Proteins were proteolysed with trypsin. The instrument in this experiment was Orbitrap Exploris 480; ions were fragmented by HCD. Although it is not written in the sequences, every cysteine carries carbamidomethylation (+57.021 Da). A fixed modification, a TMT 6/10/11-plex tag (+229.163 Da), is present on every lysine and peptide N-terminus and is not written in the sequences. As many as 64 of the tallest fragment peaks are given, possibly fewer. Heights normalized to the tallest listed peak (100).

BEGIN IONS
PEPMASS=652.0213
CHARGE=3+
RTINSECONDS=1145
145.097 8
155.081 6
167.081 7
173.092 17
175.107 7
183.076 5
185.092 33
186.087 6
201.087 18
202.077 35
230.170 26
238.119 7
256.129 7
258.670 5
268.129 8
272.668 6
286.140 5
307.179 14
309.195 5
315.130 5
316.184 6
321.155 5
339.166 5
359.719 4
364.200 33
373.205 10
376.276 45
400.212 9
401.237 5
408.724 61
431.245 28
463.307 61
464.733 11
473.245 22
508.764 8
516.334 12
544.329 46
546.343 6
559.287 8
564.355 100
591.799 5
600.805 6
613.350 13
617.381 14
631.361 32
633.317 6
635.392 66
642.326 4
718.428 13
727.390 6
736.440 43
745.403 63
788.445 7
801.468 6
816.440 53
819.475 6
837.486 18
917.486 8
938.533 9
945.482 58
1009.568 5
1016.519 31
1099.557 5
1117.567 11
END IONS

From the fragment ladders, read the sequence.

The precursor appears at m/z 652.0213 with charge 3+; its neutral mass is 1953.042 Da.

y ladder from the C-terminus, baseline water + proton = 19.018:
y1 376.276: +357.258 = K(+229.16)
y2 463.307: +87.031 = S
y3 564.355: +101.048 = T
y4 635.392: +71.037 = A
y5 736.440: +101.048 = T
y6 837.486: +101.046 = T
y7 938.533: +101.047 = T
y8 1009.568: +71.035 = A
Delta mass, final y ion to intact peptide (MH+): 944.48 = a gap of unknown composition

b series | from N-terminus | start H+ (1.007):
b2 431.245: +430.238 = tentatively N + S, after taking off the terminal +229.16, order unknown
b3 544.329: +113.084 = L/I
b4 631.361: +87.032 = S
b5 745.403: +114.042 = N
b6 816.440: +71.037 = A
b7 945.482: +129.042 = E
b8 1016.519: +71.037 = A
b9 1117.567: +101.048 = T

These singly charged ions give only part of the sequence: (430.238 Da)LSNAEATTTATSK. Mass does not tell L from I, so L stands for either.

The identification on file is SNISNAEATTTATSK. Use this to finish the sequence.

430.238 = (+229.16)-SN (calculated 430.238)
Whole peptide: calculated 1953.042 Da, measured 1953.042.

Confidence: 0.99
Fragment annotation:
  145.097 int AT-CO
  155.081 int AT-H2O
  173.092 int AT
  183.076 int AE-H2O
  186.087 int NA
  201.087 int AE
  230.170 tag ion
  309.195 y4-H2O^2
  315.130 int NAE
  359.719 y5-H2O^2
  376.276 y1
  431.245 b2
  463.307 y2
  516.334 a3
  544.329 b3
  546.343 y3-H2O
  564.355 y3
  613.350 b4-H2O
  617.381 y4-H2O
  631.361 b4
  635.392 y4
  718.428 y5-H2O
  727.390 b5-H2O
  736.440 y5
  745.403 b5
  788.445 a6
  816.440 b6
  819.475 y6-H2O
  837.486 y6
  917.486 a7
  938.533 y7
  945.482 b7
  1009.568 y8
  1016.519 b8
  1099.557 b9-H2O
  1117.567 b9